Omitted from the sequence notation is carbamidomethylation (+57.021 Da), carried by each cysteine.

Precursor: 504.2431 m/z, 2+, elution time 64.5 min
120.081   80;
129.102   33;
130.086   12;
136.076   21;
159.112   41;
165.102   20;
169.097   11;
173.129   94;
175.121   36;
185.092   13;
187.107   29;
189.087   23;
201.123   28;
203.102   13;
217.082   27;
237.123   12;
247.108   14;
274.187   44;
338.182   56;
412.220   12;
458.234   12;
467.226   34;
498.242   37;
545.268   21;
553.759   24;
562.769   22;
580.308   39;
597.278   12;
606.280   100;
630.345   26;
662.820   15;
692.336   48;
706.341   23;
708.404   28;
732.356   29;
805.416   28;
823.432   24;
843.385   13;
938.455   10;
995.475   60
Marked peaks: 175.121 [y1+] | 274.187 [y2+] | 732.356 [y6+] | 843.385 [y7-NH3+] | 120.081 [imm(F)]
Potential peptides:
* FQDDLDVR - strong
Modified residues: none
Elemental formula: C43H66N12O16
Theoretical neutral mass: 1006.4720 Da
Error: -0.3 ppm
Explained intensity: 16%
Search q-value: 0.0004
Taxon: Mus musculus
Neutral mass: 1006.472 Da
Order taken from the database: F1-Q2, D3-D6

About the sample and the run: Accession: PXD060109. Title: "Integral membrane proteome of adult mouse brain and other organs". Taxonomy: Mus musculus. Conditions of this sample: genotype: wild type; material: spleen; extract: integral membrane fraction (carbonate-extracted); time: adult. Digested with trypsin.